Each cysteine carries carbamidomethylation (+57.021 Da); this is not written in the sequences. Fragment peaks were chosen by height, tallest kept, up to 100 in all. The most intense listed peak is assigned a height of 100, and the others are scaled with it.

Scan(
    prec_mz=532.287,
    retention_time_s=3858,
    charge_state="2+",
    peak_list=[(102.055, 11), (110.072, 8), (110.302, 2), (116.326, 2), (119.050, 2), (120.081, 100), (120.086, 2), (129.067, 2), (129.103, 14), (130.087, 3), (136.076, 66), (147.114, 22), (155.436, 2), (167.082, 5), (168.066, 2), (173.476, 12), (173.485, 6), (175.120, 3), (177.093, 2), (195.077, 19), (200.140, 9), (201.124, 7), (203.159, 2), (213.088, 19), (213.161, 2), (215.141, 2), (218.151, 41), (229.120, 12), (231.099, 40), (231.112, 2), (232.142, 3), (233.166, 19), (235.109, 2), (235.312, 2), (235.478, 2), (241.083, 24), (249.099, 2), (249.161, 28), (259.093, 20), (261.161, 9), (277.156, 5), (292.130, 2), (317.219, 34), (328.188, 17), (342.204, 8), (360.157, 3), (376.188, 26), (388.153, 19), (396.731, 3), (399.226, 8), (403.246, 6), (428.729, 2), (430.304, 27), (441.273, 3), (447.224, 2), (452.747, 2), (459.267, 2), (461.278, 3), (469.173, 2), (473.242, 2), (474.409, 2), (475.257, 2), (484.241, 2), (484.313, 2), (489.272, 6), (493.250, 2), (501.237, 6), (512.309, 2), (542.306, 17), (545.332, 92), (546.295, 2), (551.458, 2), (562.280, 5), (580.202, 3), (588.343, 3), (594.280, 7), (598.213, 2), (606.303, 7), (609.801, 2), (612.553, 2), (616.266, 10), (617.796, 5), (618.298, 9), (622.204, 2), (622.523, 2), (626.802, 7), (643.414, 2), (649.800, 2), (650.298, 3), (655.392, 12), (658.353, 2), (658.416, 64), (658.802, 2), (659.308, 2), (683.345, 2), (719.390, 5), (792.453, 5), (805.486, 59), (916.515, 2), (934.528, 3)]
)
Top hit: EEFLDIVAK
Confidence in the match: firm, 99%
Molecular formula: C49H78N10O16 | Explained intensity: 68% | Cleavages seen: 8 of 8 | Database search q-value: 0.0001 | Protein: Tryptophan-specific transport protein (DVU_2205, Q729Z2) | Location: 264-272 | Protein's organism: Nitratidesulfovibrio vulgaris | Residues whose order the peaks leave open: none
Marked peaks: 147.114 = y1, 218.151 = y2, 317.219 = y3, 430.304 = y4, 545.332 = y5, 658.416 = y6, 805.486 = y7, 403.246 = y7++, 934.528 = y8, 259.093 = b2, 129.103 = y1-H2O, 130.087 = y1-NH3, 200.140 = y2-H2O, 201.124 = y2-NH3, 916.515 = y8-H2O, 241.083 = b2-H2O, 388.153 = b3-H2O, 501.237 = b4-H2O, 616.266 = b5-H2O, 102.055 = a1, 231.099 = a2, 213.161 = int. IV, 229.120 = int. LD, 233.166 = int. FL-CO, 261.161 = int. FL, 328.188 = int. DIV, 342.204 = int. LDI, 376.188 = int. FLD, 399.226 = int. DIVA, 441.273 = int. LDIV, 489.272 = int. FLDI, 120.081 = imm(F)

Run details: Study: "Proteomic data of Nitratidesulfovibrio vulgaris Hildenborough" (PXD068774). Taxonomy: Nitratidesulfovibrio vulgaris str. Hildenborough. Protein cleavage by trypsin. Acquisition: HCD on Orbitrap Fusion.